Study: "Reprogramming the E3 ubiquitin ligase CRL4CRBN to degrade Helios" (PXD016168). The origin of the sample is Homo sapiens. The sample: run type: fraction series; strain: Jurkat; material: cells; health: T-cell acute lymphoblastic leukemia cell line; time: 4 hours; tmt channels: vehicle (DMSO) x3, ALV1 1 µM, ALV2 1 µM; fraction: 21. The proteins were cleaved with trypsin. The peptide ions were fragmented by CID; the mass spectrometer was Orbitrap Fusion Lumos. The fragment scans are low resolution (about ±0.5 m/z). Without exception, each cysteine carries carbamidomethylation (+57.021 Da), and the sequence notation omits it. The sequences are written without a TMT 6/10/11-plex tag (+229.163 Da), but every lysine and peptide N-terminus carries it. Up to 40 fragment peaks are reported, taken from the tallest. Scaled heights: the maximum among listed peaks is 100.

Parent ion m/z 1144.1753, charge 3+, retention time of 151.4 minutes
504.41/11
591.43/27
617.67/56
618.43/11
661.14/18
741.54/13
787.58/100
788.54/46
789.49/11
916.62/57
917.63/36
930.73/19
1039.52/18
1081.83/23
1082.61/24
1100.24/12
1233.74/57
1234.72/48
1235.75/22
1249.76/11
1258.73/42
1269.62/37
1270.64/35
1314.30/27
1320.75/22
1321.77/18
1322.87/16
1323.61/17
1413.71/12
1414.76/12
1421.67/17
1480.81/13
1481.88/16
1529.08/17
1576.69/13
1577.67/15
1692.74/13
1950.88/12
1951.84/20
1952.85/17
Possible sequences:
#1 FSDCWNTEGSYDCVCSPGYEPVSGAK (0.90)
Mods: only the fixed ones
Monoisotopic mass: 3429.4994 Da
Share of listed intensity explained: 68%
Observed mass: 3429.504 Da
Stretches of unproven order: F1-N6, T7-E8, G9-S10, D12-V14, P17-Y19, P21-V22, G24-K26
Fragment assignments: 504.41 is y3, 591.43 is y4, 617.67 is y10++, 661.14 is y11++, 787.58 is y6, 788.54 is y6 isotope, 916.62 is y7, 917.63 is y7 isotope, 1039.52 is b6, 1081.83 is y18++, 1233.74 is y10, 1234.72 is y10 isotope, 1269.62 is b8, 1270.64 is b8 isotope, 1320.75 is y11, 1321.77 is y11 isotope, 1413.71 is b10, 1414.76 is b10 isotope, 1480.81 is y12, 1576.69 is b11, 1577.67 is b11 isotope, 1950.88 is b14